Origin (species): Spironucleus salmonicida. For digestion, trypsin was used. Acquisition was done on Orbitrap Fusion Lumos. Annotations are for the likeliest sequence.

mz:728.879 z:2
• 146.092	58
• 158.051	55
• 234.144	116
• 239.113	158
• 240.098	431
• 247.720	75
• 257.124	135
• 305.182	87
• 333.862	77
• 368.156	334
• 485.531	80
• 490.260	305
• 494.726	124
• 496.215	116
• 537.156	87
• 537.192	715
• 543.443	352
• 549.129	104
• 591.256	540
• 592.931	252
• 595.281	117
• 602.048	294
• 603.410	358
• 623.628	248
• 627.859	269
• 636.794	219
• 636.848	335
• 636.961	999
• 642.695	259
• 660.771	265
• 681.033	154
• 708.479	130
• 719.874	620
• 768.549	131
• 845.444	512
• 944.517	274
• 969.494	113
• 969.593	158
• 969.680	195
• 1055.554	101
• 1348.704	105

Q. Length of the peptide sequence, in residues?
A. Peptide length = 13 residues.

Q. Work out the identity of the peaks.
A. 234.14 is y2 | 239.11 is b2-H2O | 240.10 is b2-NH3 | 257.12 is b2 | 305.18 is y3 | 368.16 is b3-NH3 | 490.26 is y5 | 496.22 is b4-NH3 | 595.28 is b5-NH3 | 719.87 is p-H2O(2+) | 845.44 is y8 | 944.52 is y9 | 1055.55 is y10-NH3

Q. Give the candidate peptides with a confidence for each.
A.
1. QQQQVNLQANASK [confident, 99%]

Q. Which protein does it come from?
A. DUF4200 domain-containing protein (SS50377_16147, V6LID6), residues 208 to 220.

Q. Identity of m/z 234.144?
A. For m/z 234.144, the assignment is y2: the last 2 residues (SK), charge 1+.